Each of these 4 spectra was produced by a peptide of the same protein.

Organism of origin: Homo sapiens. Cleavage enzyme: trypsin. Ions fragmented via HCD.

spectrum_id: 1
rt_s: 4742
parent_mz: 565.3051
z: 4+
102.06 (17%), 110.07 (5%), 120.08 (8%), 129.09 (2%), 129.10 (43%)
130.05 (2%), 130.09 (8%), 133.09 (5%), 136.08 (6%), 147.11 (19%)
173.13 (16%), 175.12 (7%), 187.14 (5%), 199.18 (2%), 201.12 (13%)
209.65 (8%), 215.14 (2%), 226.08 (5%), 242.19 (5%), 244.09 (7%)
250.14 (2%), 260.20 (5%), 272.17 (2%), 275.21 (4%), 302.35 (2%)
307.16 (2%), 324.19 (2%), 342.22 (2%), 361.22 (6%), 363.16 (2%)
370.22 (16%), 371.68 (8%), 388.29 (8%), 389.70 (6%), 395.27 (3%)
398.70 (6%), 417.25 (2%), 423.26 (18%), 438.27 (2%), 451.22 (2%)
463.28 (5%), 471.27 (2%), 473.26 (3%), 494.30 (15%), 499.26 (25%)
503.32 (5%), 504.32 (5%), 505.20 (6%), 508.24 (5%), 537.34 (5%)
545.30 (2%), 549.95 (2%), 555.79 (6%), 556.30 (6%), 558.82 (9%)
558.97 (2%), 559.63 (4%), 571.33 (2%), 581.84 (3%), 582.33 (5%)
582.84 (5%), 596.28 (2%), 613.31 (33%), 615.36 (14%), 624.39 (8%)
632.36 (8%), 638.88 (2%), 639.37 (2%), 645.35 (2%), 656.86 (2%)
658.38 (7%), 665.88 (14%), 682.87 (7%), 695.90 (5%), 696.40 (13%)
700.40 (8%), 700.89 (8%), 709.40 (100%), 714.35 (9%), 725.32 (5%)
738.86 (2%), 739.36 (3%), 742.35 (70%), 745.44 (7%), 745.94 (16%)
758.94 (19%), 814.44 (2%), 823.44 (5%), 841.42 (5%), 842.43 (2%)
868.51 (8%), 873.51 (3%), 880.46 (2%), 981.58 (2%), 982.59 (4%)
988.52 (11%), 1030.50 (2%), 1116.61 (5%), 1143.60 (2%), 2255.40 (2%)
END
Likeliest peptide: RNVENEVSTLKDQLEDLKK - secure, 99%
Marked peaks: 147.11 = y1 | 275.21 = y2 | 388.29 = y3 | 503.32 = y4 | 632.36 = y5 | 745.44 = y6 | 873.51 = y7 | 988.52 = y8 | 1116.61 = y9 | 558.82 = y9++ | 615.36 = y10++ | 665.88 = y11++ | 709.40 = y12++ | 473.26 = y12+++ | 758.94 = y13++ | 880.46 = y15++ | 370.22 = b3 | 499.26 = b4 | 250.14 = b4++ | 613.31 = b5 | 307.16 = b5++ | 742.35 = b6 | 371.68 = b6++ | 841.42 = b7 | 129.10 = y1-H2O | 130.09 = y1-NH3 | 700.40 = y12-H2O++ | 700.89 = y12-NH3++ | 814.44 = y14-H2O++ | 596.28 = b5-NH3 | 725.32 = b6-NH3 | 363.16 = b6-NH3++ | 342.22 = a3 | 471.27 = a4 | 714.35 = a6 | 187.14 = TL-CO internal | 215.14 = TL internal | 226.08 = EN-H2O internal | 242.19 = LK internal | 244.09 = EN internal | 102.06 = immonium E

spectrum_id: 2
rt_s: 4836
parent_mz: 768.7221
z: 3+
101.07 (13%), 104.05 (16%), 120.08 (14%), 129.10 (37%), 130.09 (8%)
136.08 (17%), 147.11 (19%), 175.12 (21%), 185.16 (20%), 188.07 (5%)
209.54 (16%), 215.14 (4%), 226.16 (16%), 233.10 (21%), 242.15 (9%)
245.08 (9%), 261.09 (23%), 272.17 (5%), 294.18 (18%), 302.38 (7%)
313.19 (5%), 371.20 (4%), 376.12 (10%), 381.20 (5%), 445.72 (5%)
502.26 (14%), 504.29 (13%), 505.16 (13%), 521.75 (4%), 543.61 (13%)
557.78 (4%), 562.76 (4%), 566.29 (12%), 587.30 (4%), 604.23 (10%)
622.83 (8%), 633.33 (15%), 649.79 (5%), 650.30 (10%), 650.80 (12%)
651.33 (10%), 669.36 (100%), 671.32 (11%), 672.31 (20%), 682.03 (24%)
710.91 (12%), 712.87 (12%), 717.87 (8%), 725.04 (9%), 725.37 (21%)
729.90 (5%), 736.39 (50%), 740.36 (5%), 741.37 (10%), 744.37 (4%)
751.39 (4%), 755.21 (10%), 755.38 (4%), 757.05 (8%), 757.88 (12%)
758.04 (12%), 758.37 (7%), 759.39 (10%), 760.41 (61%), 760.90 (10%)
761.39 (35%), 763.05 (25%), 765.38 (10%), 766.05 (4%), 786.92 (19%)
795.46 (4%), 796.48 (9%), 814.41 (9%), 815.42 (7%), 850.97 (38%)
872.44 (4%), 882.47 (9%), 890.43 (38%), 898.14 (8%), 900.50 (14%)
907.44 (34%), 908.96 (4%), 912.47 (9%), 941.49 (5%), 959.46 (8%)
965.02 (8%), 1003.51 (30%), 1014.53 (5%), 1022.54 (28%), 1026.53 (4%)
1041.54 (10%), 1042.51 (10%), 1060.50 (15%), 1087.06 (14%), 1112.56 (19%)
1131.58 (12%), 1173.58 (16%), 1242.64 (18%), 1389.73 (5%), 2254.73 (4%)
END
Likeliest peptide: MEDEVKNLTLQLEQESNKR - secure, 99%
Marked peaks: 175.12 = y1 | 504.29 = y4 | 633.33 = y5 | 761.39 = y6 | 381.20 = y6++ | 890.43 = y7 | 445.72 = y7++ | 1003.51 = y8 | 502.26 = y8++ | 1131.58 = y9 | 566.29 = y9++ | 622.83 = y10++ | 729.90 = y12++ | 786.92 = y13++ | 850.97 = y14++ | 900.50 = y15++ | 965.02 = y16++ | 1022.54 = y17++ | 682.03 = y17+++ | 1087.06 = y18++ | 725.04 = y18+++ | 261.09 = b2 | 376.12 = b3 | 505.16 = b4 | 604.23 = b5 | 959.46 = b8 | 1060.50 = b9 | 1173.58 = b10 | 587.30 = b10++ | 651.33 = b11++ | 744.37 = y6-NH3 | 872.44 = y7-H2O | 557.78 = y9-NH3++ | 1042.51 = b9-H2O | 521.75 = b9-H2O++ | 233.10 = a2 | 763.05 = prec-NH3+++ | 371.20 = QLE internal | 101.07 = immonium Q | 104.05 = immonium M | 725.37 = y18+++ M+1

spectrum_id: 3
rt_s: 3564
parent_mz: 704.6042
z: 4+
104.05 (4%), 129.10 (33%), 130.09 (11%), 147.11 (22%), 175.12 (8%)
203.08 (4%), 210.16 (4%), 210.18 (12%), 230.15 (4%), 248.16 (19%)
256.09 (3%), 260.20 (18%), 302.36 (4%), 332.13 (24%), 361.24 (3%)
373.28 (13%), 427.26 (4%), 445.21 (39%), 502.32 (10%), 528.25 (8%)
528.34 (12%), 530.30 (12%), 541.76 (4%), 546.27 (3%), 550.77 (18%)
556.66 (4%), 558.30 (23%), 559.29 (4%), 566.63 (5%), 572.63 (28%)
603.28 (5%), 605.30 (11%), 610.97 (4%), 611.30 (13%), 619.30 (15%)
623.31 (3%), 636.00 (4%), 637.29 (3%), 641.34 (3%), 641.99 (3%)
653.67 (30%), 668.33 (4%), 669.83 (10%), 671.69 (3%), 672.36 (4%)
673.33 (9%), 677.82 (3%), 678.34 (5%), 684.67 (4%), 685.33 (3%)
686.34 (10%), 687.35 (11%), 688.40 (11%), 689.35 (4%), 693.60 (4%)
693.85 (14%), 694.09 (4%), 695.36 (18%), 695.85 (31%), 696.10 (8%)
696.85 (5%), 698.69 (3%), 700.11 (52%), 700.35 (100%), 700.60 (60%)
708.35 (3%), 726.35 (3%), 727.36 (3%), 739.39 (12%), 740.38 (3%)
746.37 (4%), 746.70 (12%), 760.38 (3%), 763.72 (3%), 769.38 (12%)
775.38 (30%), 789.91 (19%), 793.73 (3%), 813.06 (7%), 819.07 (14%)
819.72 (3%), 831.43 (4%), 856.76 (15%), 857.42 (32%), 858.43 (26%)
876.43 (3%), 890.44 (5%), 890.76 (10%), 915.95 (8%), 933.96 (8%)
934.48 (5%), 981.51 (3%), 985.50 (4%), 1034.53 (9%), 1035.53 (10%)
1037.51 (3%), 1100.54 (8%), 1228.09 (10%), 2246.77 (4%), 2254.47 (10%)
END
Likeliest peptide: NRQEITDKDHTVSRLEEANSMLTK - secure, 99%
Marked peaks: 147.11 = y1 | 248.16 = y2 | 361.24 = y3 | 739.39 = y13++ | 789.91 = y14++ | 858.43 = y15++ | 572.63 = y15+++ | 915.95 = y16++ | 610.97 = y16+++ | 653.67 = y17+++ | 1037.51 = y18++ | 528.25 = b4 | 641.34 = b5 | 857.42 = b7 | 985.50 = b8 | 1100.54 = b9 | 550.77 = b9++ | 619.30 = b10++ | 669.83 = b11++ | 684.67 = b17+++ | 708.35 = b18+++ | 746.37 = b19+++ | 775.38 = b20+++ | 1228.09 = b21++ | 819.07 = b21+++ | 856.76 = b22+++ | 890.44 = b23+++ | 129.10 = y1-H2O | 130.09 = y1-NH3 | 230.15 = y2-H2O | 559.29 = y10-H2O++ | 541.76 = b9-H2O++ | 700.11 = prec-H2O++++ | 700.35 = prec-NH3++++ | 104.05 = immonium M | 700.60 = prec-NH3++++ M+1

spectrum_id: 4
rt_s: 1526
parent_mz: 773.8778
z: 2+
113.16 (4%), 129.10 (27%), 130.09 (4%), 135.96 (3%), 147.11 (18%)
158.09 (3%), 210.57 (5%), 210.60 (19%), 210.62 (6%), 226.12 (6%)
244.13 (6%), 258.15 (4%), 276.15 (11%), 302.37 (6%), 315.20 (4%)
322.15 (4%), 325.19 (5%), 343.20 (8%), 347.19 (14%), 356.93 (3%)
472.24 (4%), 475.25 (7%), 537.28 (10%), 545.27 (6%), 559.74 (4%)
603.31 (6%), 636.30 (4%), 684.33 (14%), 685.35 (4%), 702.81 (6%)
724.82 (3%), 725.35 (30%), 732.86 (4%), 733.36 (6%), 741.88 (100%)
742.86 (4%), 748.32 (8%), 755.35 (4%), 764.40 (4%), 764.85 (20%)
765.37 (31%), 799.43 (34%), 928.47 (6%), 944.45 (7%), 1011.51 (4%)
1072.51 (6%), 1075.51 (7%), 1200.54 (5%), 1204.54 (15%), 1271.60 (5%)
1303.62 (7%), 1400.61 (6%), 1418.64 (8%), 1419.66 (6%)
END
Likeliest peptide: KDVEM(ox)EPVQQAEK - secure, 99%
Marked peaks: 147.11 = y1 | 276.15 = y2 | 347.19 = y3 | 475.25 = y4 | 603.31 = y5 | 799.43 = y7 | 928.47 = y8 | 1075.51 = y9 | 1204.54 = y10 | 1303.62 = y11 | 1418.64 = y12 | 244.13 = b2 | 343.20 = b3 | 472.24 = b4 | 748.32 = b6 | 944.45 = b8 | 1072.51 = b9 | 1200.54 = b10 | 1271.60 = b11 | 636.30 = b11++ | 1400.61 = b12 | 129.10 = y1-H2O | 130.09 = y1-NH3 | 258.15 = y2-H2O | 685.35 = y6-NH3 | 1011.51 = y9-CH4SO | 226.12 = b2-H2O | 325.19 = b3-H2O | 315.20 = a3 | 741.88 = prec-CH4SO++ | 765.37 = prec-NH3++

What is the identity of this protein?
Rho-associated protein kinase 1 (ROCK1, Q13464).

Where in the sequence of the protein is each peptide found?
RNVENEVSTLKDQLEDLKK (510-528), MEDEVKNLTLQLEQESNKR (765-783), NRQEITDKDHTVSRLEEANSMLTK (927-950), KDVEMEPVQQAEK (1208-1220).

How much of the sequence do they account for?
6% of the sequence (75 out of 1354 residues).